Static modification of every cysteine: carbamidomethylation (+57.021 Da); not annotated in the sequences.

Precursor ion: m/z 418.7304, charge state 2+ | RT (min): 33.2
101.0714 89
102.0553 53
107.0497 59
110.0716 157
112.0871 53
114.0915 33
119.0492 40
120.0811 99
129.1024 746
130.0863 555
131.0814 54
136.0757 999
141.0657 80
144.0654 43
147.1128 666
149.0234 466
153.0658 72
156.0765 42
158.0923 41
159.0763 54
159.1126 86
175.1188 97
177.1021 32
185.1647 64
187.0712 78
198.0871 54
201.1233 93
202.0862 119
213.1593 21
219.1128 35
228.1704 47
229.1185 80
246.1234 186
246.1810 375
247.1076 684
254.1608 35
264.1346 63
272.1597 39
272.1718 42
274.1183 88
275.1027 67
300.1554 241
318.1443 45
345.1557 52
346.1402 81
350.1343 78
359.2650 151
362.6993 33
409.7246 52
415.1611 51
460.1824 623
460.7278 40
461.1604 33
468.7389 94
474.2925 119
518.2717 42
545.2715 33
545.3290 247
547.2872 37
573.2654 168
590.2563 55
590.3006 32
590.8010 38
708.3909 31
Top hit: QYADIVK
ID confidence: 99%
Theoretical neutral mass: 835.4440 Da
Precursor error: +2.7 ppm
Matched intensity: 65%
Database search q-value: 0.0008
Protein match: Monocyte differentiation antigen CD14 (CD14, Q9TTT3)
Location: 78-84
Stretches of unproven order: none
Annotated peaks:
a1+ 101.0714
y1-H2O+ 129.1024
y1-NH3+ 130.0863
imm. Y 136.0757
y1+ 147.1128
int(AD-CO) 159.0763
int(IV-CO) 185.1647
int(AD) 187.0712
int(DI-CO) 201.1233
int(IV) 213.1593
y2-H2O+ 228.1704
int(DI) 229.1185
y2+ 246.1810
a2+ 264.1346
b2-H2O+ 274.1183
b2-NH3+ 275.1027
int(ADI) 300.1554
b3-H2O+ 345.1557
b3-NH3+ 346.1402
int(YAD) 350.1343
y3+ 359.2650
p-H2O++ 409.7246
b4-H2O+ 460.1824
y4+ 474.2925
y5+ 545.3290
b5-H2O+ 573.2654
y6+ 708.3909

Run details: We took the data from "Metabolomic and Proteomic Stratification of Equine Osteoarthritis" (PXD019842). Organism(s): Equus caballus. Peptides were produced with trypsin as the protease. For these measurements the instrument was Q Exactive.